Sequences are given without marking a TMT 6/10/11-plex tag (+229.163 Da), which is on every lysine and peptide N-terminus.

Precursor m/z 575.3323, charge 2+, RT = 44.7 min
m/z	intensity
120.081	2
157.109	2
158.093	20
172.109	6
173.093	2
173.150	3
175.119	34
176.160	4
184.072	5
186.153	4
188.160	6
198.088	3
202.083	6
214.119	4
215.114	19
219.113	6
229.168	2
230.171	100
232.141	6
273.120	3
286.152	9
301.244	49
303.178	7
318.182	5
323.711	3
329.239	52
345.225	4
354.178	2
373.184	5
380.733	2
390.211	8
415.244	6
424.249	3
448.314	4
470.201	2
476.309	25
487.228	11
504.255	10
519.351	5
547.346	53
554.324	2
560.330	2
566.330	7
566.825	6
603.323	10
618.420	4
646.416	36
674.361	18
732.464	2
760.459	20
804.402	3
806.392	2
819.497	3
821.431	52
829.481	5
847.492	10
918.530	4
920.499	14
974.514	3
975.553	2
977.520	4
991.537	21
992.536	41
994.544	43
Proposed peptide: VFAVNSAGR (99%)
Modified residues: only the fixed ones
Elemental formula: C48[13C]4H85N14[15N]O14
Calculated monoisotopic mass: 1148.6505 Da
Precursor mass error: -0.4 ppm
Share of listed intensity explained: 78%
Cleavages seen: 8 of 8
Protein match: Bent, isoform F (bt, D1YSG0)
Protein's organism: Drosophila melanogaster
Order not shown by the fragments: none
Marked peaks:
120.08,immonium F
157.11,y1-H2O
158.09,y1-NH3
175.12,y1
184.07,int NS-H2O
202.08,int NS
214.12,int VN
215.11,y2-NH3
219.11,int FA
230.17,intact tag
232.14,y2
273.12,int NSA
286.15,y3-NH3
301.24,a1
303.18,y3
318.18,int FAV
329.24,b1
373.18,y4-NH3
390.21,y4
448.31,a2
476.31,b2
487.23,y5-NH3
504.26,y5
519.35,a3
547.35,b3
566.33,prec-H2O++
566.83,prec-NH3++
603.32,y6
618.42,a4
646.42,b4
674.36,y7
732.46,a5
760.46,b5
804.40,y8-NH3
819.50,a6
821.43,y8
829.48,b6-H2O
847.49,b6
918.53,b7
975.55,b8

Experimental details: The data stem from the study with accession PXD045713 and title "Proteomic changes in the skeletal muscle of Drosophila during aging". Sample: Drosophila melanogaster. The protease here was trypsin. Tandem mass spectra were obtained on Orbitrap Fusion by means of HCD fragmentation.